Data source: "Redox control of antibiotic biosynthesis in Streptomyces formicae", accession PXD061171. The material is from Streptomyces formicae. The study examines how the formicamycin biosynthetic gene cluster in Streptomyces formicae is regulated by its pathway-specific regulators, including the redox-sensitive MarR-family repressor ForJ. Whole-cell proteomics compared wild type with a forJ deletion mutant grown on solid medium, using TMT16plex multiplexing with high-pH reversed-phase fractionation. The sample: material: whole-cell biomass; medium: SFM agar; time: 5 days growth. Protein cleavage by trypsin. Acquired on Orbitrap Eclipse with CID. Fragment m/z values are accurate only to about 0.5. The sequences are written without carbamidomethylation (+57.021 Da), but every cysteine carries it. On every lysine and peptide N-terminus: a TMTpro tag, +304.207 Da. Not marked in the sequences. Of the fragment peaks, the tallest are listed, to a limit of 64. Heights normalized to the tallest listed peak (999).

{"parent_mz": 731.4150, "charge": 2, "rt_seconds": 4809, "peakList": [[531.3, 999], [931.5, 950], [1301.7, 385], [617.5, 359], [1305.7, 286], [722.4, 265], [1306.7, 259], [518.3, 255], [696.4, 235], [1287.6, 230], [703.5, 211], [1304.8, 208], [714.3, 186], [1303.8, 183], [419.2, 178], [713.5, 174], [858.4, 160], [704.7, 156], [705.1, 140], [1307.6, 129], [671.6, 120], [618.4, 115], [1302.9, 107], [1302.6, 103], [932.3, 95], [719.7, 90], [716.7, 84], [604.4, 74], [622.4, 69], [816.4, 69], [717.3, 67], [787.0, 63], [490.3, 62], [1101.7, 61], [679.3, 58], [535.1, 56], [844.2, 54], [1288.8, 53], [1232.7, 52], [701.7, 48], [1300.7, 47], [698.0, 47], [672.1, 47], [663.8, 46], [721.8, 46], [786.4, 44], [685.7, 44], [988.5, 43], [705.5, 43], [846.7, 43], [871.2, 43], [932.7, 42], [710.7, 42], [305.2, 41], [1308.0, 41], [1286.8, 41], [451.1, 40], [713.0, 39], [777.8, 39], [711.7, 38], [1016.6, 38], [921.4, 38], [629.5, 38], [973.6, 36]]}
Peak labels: 531.3 = y5, 858.4 = y8, 604.4 = b3, 717.3 = b4, 816.4 = b5, 931.5 = b6, 988.5 = b7, 1101.7 = b8, 1287.6 = b10, 722.4 = parent-H2O++, 932.3 = b6 13C, 1288.8 = b10 13C
Candidate: GLELVDGLADR (99%)
Formula: C57[13C]7H109N15[15N]2O21
Error: -0.3 ppm
Matched intensity: 36%
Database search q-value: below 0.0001
Protein: Regulatory protein (KY5_3546c, A0A291QAT2)
Species: Streptomyces formicae
Measured neutral mass: 1460.815 Da